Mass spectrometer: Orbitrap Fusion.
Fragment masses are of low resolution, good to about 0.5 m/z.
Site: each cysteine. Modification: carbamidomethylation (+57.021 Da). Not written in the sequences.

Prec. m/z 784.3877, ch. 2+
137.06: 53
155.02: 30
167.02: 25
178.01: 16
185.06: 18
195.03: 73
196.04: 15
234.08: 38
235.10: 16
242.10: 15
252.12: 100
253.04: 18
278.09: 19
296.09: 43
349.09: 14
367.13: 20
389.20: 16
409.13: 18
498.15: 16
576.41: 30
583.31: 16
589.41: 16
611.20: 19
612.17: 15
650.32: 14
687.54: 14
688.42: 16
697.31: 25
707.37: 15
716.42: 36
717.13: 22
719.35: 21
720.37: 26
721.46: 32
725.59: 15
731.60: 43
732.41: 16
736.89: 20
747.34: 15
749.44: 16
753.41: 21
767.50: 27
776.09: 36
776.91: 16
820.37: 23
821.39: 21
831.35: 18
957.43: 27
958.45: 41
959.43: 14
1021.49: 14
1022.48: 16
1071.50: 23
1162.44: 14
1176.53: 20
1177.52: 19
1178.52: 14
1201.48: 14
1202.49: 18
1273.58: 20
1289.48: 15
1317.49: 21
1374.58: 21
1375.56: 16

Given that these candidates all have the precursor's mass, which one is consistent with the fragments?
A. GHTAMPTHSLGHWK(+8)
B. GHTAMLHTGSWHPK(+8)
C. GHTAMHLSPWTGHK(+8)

B fits best. A count of matched b and y ions gives 9 for A, 14 for B and 10 for C.

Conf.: 99%
Peak labels: 155.02 [y(1)]; 252.12 [y(2)]; 389.20 [y(3)]; 719.35 [y(6)]; 820.37 [y(7)]; 957.43 [y(8)]; 1201.48 [y(10)]; 687.54 [y(12)++]; 195.03 [b(2)]; 296.09 [b(3)]; 367.13 [b(4)]; 498.15 [b(5)]; 611.20 [b(6)]; 707.37 [b(13)++]; 137.06 [y(1)-H2O]; 234.08 [y(2)-H2O]; 278.09 [b(3)-H2O]; 349.09 [b(4)-H2O]; 831.35 [b(8)-H2O]; 167.02 [a(2)]; 583.31 [a(6)]